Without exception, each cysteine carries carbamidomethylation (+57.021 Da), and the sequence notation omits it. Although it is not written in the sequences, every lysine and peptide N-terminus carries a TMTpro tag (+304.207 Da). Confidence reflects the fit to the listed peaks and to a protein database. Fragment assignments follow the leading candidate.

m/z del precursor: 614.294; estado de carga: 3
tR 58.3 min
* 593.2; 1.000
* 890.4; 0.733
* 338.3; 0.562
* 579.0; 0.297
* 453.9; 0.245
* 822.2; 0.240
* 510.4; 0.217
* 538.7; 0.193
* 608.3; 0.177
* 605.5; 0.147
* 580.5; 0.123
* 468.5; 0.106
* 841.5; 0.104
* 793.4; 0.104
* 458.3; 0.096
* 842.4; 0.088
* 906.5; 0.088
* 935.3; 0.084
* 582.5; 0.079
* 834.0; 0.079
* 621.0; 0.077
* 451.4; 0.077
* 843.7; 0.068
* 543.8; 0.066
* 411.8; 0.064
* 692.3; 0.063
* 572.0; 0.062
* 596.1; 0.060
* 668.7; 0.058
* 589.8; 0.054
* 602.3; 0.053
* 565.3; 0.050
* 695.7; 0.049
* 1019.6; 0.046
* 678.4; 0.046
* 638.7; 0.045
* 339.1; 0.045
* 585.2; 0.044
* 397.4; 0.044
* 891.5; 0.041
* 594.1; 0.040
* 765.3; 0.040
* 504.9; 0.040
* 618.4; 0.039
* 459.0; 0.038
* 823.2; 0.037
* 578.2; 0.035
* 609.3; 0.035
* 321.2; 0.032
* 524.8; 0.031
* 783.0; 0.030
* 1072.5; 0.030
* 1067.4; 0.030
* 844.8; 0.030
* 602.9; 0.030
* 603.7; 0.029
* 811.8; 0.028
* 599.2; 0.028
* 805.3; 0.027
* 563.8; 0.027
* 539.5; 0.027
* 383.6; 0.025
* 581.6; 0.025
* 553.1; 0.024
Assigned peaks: {"y4": 458.3, "y5": 618.4, "y6": 765.3, "y7": 822.2, "y7^2": 411.8, "y8": 935.3, "y8^2": 468.5, "y9^2": 524.8, "b3": 608.3, "b5": 793.4, "b6": 906.5, "b6^2": 453.9, "b7": 1019.6, "b7^2": 510.4, "b8^2": 538.7, "b3+i": 609.3, "y7+i": 823.2}
Peptide: GMDQGLLGM[Oxidation]CPGER - 0.99
Modifications: oxidation on M9
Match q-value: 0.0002
Organism: Homo sapiens
Precursor neutral mass: 1839.860 Da
Residues the ladder does not order: G1-D3, Q4-G5, P11-R14

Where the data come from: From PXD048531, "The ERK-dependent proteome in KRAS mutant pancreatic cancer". This one is from Homo sapiens. Recorded for this sample: material: cultured cells; health: pancreatic ductal adenocarcinoma (KRAS mutant); extract: total peptides (global proteome); multiplexed conditions: SCH772984 1 uM vs vehicle (DMSO), 1 h and 24 h; fraction: 16. Peptides were generated by digestion with trypsin. MS2 spectra: CID, acquired on Orbitrap Fusion Lumos. Fragment tolerance: 0.5 m/z.